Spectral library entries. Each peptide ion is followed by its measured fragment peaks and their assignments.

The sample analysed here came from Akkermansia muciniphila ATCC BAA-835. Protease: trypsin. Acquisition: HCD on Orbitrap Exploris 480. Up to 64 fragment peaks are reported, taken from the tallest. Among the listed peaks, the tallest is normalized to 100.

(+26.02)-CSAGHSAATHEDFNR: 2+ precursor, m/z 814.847
110.071	35	imm. H
127.507	2	?
167.093	6	int(GH-CO)
175.119	10	y(1)
195.087	4	int(GH)
217.064	4	b(2)
225.098	4	int(HS)
270.092	4	b(3)-H2O
282.121	3	int(GHS)
288.102	2	b(3)
289.161	5	y(2)
345.121	4	b(4)
436.231	36	y(3)
454.187	37	a(5)
482.181	42	b(5)
541.217	6	a(6)
551.255	12	y(4)
569.214	30	b(6)
574.261	8	y(10)++
622.239	18	b(7)-H2O
633.785	12	y(11)-H2O++
640.251	18	b(7)
642.789	38	y(11)++
653.779	6	?
662.295	8	y(5)-H2O
671.299	28	y(12)++
680.299	15	y(5)
693.279	3	b(8)-H2O
697.809	4	y(13)-H2O++
706.818	20	y(13)++
711.287	19	b(8)
741.327	3	y(14)-H2O++
744.380	3	?
750.328	7	y(14)++
771.419	3	?
775.837	4	?
776.327	7	?
784.336	2	a(9)
784.837	6	?
788.845	8	?
791.858	3	?
792.843	3	?
793.324	4	?
794.320	9	b(9)-H2O
796.836	11	?
797.851	22	?
805.842	85	p-H2O++
812.335	7	b(9)
817.358	31	y(6)
918.406	39	y(7)
931.377	3	b(10)-H2O
949.390	4	b(10)
989.443	46	y(8)
1043.461	3	y(9)-NH3
1060.480	57	y(9)
1078.438	6	b(11)
1129.506	7	y(10)-H2O
1130.486	5	y(10)-NH3
1147.512	100	y(10)
1175.446	3	b(12)-H2O
1193.464	16	b(12)
1284.569	9	y(11)
1341.588	8	y(12)
1454.582	4	b(14)
ID confidence: probable

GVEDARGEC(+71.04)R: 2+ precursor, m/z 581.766
102.055	4	imm. E
109.937	1	?
112.087	4	imm. R-NH3
129.102	24	a(2)
145.434	1	?
145.446	1	?
157.097	11	b(2)
158.092	2	y(1)-NH3
175.119	11	y(1)
227.067	1	int(ED-H2O)
245.077	1	int(ED)
286.138	1	b(3)
332.139	2	y(2)-NH3
346.168	3	y(5)++
349.165	43	y(2)
349.220	2	?
381.687	100	y(6)++
386.681	1	?
401.167	2	b(4)
414.209	3	int(ARGE)
430.194	1	y(7)-H2O++
430.691	1	y(7)-NH3++
437.179	1	?
439.200	17	y(7)++
444.209	2	?
466.274	1	?
478.202	1	y(3)
481.735	2	?
486.198	1	b(9)-NH3++
495.207	3	y(8)-NH3++
503.723	3	y(8)++
517.219	1	y(4)-H2O
518.205	1	y(4)-NH3
520.252	1	?
529.253	5	?
535.230	13	y(4)
544.742	1	y(9)-NH3++
545.754	1	?
546.249	6	?
559.775	1	?
560.751	4	?
564.249	12	?
572.763	8	p-H2O++
573.254	15	p-NH3++
606.254	2	?
628.301	5	b(6)
640.265	1	?
674.304	6	y(5)-NH3
745.344	8	y(6)-NH3
786.375	9	a(8)
814.369	36	b(8)
817.366	2	?
860.367	14	y(7)-NH3
883.399	1	?
946.407	3	?
960.425	2	a(9)
971.398	4	b(9)-NH3
972.388	2	?
988.410	6	b(9)
989.411	21	y(8)-NH3
1006.431	9	y(8)
1007.449	2	?
ID confidence: probable

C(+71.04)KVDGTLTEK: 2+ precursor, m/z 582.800
101.107	2	imm. K
104.016	5	?
110.071	4	?
129.102	35	y(1)-H2O
130.032	2	?
130.087	12	y(1)-NH3
136.076	2	?
147.059	7	a(1)
147.113	39	y(1)
175.120	2	?
183.113	7	?
185.128	4	?
200.139	12	?
218.150	82	?
223.108	29	?
240.134	2	?
251.102	66	?
258.127	4	?
276.157	3	y(2)
277.156	2	?
286.121	5	b(2)-NH3
289.133	2	?
303.148	6	b(2)
319.164	3	?
320.169	4	?
331.234	41	?
332.237	49	?
347.182	2	?
349.194	2	?
364.187	53	?
365.190	100	?
377.200	8	y(3)
386.258	2	?
391.207	2	?
402.218	6	b(3)
407.229	2	?
408.233	5	?
418.214	3	?
435.223	9	?
436.227	29	b(8)-H2O++
447.251	2	?
495.300	10	?
495.775	5	y(9)++
517.247	2	b(4)
529.279	2	?
547.286	2	?
560.292	2	?
564.323	7	?
565.296	5	?
573.795	3	p-H2O++
574.290	5	p-NH3++
648.353	7	y(6)
657.313	2	b(6)-H2O
667.793	2	?
675.312	2	b(6)
694.315	2	?
715.811	3	?
716.325	5	?
763.384	16	y(7)
788.403	3	b(7)
844.443	3	y(8)-H2O
862.452	25	y(8)
889.451	2	b(8)
990.556	2	y(9)
ID confidence: probable